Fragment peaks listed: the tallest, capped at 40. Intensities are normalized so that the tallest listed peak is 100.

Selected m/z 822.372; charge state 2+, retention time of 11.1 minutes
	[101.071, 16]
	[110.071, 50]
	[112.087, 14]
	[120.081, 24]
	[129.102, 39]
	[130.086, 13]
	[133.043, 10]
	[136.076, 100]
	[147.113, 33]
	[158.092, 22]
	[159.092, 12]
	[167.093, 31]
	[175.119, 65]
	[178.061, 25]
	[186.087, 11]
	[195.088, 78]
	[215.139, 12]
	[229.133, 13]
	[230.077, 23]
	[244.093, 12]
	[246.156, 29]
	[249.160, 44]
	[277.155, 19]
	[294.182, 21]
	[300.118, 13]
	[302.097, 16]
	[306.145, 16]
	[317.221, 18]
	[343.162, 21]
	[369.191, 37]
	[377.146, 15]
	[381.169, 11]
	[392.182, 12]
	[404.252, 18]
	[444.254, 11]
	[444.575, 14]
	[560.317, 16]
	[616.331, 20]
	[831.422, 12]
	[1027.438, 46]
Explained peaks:
mz,ion
110.071,H immonium
112.087,R-NH3 immonium
133.043,C(cam) immonium
158.092,y1-NH3
159.092,W immonium
167.093,a2
175.119,y1
195.088,b2
229.133,y2-NH3
246.156,y2
381.169,b3
Suggested sequence: GHWENC(+57.02)EGSVIEAR
Assignment confidence: strong
Not ruled out: n/a
Mods: carbamidomethylation on C6
Elemental formula: C68H102N22O24S
Backbone bonds with an ion: 4 of 13
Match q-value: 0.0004

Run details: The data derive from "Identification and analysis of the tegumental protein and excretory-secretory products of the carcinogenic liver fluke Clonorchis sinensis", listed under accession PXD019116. Species in the dataset: Rattus norvegicus and Clonorchis sinensis. Proteins in urea lysis buffer were acetone precipitated, reduced, alkylated and trypsin digested, then desalted on Strata X SPE. NanoLC (EASY-nLC 1000, C18) coupled to an LTQ Orbitrap Elite, data-dependent top-20 HCD. Conditions of this sample: time: adult stage. The peptides result from digestion with trypsin. The measurements were made on LTQ Orbitrap Elite.